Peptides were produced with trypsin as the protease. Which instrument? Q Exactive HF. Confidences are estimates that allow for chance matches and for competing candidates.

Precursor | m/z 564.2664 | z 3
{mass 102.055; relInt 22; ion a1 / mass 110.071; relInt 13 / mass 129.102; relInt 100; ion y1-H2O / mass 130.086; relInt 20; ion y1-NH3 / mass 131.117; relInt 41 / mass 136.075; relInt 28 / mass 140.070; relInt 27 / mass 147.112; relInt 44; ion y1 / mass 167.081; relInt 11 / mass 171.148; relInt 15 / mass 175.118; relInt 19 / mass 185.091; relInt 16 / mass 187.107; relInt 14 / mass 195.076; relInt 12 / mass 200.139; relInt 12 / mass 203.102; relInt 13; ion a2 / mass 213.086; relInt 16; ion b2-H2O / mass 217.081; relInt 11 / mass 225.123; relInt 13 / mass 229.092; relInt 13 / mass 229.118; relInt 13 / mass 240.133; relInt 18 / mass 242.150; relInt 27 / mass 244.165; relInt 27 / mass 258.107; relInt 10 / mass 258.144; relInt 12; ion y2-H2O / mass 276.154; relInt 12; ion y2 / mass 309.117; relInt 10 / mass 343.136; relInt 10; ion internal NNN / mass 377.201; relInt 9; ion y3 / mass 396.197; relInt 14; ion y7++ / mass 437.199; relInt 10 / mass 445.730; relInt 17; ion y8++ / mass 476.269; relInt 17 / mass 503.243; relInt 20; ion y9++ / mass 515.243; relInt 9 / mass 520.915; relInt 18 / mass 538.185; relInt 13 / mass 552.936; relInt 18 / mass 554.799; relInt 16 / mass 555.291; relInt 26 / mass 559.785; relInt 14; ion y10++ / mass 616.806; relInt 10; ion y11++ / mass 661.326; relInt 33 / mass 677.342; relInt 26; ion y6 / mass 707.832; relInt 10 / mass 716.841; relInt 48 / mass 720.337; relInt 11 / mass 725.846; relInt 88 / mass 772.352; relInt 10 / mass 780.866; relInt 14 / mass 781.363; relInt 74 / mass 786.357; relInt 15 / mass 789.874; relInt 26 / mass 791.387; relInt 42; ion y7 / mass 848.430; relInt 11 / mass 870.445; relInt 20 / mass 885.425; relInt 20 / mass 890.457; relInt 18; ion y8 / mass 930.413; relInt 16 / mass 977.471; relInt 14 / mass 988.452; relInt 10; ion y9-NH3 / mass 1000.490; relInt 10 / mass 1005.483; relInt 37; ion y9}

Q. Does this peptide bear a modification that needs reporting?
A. No modifications to list.

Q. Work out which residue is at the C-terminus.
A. Lysine (K).

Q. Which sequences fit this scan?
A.
1) ETNNNIDVNGDKTEK [firm]
Another precursor seems to contribute: LQESEKEKEDLSEK/3 at m/z 564.62, with 242.15 (b2), 476.27 (y4), 720.34 (y6), 848.43 (y7), 977.47 (y8)